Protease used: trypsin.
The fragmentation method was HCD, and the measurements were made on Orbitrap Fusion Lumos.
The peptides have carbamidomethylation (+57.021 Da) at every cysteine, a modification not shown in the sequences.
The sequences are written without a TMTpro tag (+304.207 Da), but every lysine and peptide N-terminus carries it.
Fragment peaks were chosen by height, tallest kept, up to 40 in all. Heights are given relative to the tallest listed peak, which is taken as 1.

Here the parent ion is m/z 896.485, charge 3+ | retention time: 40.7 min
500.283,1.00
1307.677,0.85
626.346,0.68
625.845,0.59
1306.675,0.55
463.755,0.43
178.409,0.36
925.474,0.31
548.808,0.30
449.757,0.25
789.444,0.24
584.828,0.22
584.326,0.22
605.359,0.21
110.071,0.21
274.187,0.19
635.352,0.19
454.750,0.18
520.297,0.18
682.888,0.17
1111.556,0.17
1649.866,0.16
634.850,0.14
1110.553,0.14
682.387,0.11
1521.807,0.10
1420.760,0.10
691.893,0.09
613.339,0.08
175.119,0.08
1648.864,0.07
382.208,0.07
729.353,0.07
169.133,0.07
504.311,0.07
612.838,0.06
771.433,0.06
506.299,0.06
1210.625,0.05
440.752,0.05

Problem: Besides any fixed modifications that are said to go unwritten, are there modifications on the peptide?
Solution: No modifications to list.

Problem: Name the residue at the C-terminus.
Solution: Arginine (R)

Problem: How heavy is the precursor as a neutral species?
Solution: Evaluating 3 × (m/z − 1.00728) gives 2686.433 Da.

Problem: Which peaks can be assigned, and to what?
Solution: 175.119 y1 +R; 274.187 y2 +V; 500.283 y4 +PE; 729.353 y7 +GGD; 925.474 y9 +PV; 1110.553 y11 +GQ; 1306.675 y13 +PV; 1648.864 y17; 504.311 b2 +AQ; 605.359 b3 +T; 789.444 b5 +PS; 463.755 b6++ +H; 520.297 b7++ +L; 548.808 b8++ +G; 584.326 b9++ +A; 634.850 b10++ +T; 771.433 b5-H2O; 454.750 b6-H2O++; 625.845 b10-H2O++; 682.387 b11-H2O++; 382.208 int. PVGQ; 110.071 immonium H; 584.828 b9++ isotope; 626.346 b10-H2O++ isotope; 635.352 b10++ isotope; 682.888 b11-H2O++ isotope; 1111.556 y11 isotope; 1307.677 y13 isotope

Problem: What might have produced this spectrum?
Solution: AQTPSHLGATLPVGQPVGGDPEVR
Confidence in the match: 0.99